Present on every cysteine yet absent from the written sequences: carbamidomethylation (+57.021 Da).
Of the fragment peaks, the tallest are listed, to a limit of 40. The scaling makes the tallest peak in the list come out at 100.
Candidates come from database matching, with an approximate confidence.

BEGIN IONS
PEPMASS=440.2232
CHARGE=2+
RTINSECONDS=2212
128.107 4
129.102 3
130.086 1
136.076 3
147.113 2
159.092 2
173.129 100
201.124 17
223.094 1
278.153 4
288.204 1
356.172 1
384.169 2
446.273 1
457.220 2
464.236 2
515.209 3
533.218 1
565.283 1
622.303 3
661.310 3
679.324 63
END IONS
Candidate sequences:
* SLGGTWMK - 99%
Modified residues: none
Precursor mass error: -0.2 ppm
Intensity explained: 91%
Backbone bonds with an ion: 6 of 7
Taxon: Homo sapiens
Residues whose order the peaks leave open: S1-L2
Matched peaks: 129.102 y1-H2O; 130.086 y1-NH3; 147.113 y1; 159.092 immonium W; 173.129 a2; 201.124 b2; 278.153 y2; 464.236 y3; 565.283 y4; 622.303 y5; 661.310 y6-H2O; 679.324 y6

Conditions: Biological source: Homo sapiens. Fragmentation: HCD.